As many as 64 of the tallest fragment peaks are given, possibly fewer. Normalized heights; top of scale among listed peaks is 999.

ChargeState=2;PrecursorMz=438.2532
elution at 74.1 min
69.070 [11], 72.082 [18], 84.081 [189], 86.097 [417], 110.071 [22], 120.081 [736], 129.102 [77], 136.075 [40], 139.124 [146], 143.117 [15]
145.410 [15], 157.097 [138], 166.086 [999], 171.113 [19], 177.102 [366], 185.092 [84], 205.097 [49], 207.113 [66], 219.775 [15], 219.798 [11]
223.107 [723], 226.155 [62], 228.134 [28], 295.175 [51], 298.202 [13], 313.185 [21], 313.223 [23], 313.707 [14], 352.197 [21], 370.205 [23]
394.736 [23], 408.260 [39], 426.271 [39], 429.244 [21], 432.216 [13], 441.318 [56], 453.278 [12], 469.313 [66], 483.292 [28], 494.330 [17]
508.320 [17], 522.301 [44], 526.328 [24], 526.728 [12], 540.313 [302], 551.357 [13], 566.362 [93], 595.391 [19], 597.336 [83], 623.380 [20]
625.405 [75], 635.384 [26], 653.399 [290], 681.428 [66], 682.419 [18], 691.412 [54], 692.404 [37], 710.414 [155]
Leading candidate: SPKLGGIGF - 0.99
Mods: none; Molecular formula: C41H66N10O11; Error: +0.7 ppm; Bonds covered: 8 of 8; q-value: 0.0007; Protein: Sodium-dependent neutral amino acid transporter B(0)AT2 (SLC6A15, Q9H2J7); Taxon: Homo sapiens; Observed mass: 874.492 Da; Order taken from the database: none
Peak identities: 166.086 is y1, 223.107 is y2, 691.412 is y7, 394.736 is y8²⁺, 185.092 is b2, 313.185 is b3, 426.271 is b4, 483.292 is b5, 540.313 is b6, 653.399 is b7, 710.414 is b8, 205.097 is y2-H2O, 295.175 is b3-H2O, 408.260 is b4-H2O, 522.301 is b6-H2O, 635.384 is b7-H2O, 692.404 is b8-H2O, 157.097 is a2, 625.405 is a7, 682.419 is a8, 429.244 is parent-H2O²⁺, 143.117 is internal-LG-CO, 171.113 is internal-LG, 226.155 is internal-PK, 228.134 is internal-LGG, 453.278 is internal-PKLGG, 566.362 is internal-PKLGGI, 84.081 is imm(K-NH3), 86.097 is imm(L/I), 120.081 is imm(F)

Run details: Sample origin: Homo sapiens. Conditions of this sample: extract: MHC class I immunoprecipitated peptides. These peptides were analyzed without prior protease digestion. What were the spectra measured on? orbitrap.